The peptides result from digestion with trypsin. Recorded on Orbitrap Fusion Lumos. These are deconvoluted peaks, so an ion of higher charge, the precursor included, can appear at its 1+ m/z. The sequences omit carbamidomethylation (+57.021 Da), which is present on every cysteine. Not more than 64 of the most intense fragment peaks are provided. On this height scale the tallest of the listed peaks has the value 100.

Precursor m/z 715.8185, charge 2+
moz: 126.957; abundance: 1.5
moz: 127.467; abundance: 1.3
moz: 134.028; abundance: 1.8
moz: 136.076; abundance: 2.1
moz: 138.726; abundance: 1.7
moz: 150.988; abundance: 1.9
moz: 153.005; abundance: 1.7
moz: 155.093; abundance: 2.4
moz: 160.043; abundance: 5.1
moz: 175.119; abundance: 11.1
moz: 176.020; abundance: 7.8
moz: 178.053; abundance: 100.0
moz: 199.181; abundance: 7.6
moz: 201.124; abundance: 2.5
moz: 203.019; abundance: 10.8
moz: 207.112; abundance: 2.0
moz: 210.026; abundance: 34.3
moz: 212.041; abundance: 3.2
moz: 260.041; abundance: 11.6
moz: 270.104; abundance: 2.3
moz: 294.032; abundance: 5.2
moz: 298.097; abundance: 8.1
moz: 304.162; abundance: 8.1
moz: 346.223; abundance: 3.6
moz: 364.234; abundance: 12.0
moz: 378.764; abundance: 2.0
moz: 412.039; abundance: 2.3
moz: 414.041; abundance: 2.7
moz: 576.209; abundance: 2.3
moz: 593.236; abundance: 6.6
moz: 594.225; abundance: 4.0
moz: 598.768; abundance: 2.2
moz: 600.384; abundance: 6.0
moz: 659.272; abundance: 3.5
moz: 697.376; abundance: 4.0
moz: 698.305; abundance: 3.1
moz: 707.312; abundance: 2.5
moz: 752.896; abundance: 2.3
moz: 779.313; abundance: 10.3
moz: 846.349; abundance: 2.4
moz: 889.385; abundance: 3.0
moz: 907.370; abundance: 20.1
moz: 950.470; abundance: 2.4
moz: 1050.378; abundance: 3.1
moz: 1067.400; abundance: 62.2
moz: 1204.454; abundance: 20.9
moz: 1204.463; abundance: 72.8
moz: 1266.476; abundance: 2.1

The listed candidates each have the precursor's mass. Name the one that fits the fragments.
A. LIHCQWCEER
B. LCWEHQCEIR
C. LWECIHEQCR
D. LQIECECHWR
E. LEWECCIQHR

The answer is A. Matched ions (b and y): 9 for A, 2 for B, 2 for C, 2 for D and 2 for E.

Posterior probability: 99%
What each peak is: 175.119 y1+ | 199.181 a2+ | 298.097 internal HC | 304.162 y2+ | 346.223 b3-H2O+ | 364.234 b3+ | 576.209 y4-NH3+ | 593.236 y4+ | 594.225 y8-NH3++ | 659.272 y9++ | 707.312 precursor-NH3++ | 779.313 y5+ | 907.370 y6+ | 1050.378 y7-NH3+ | 1067.400 y7+ | 1204.463 y8+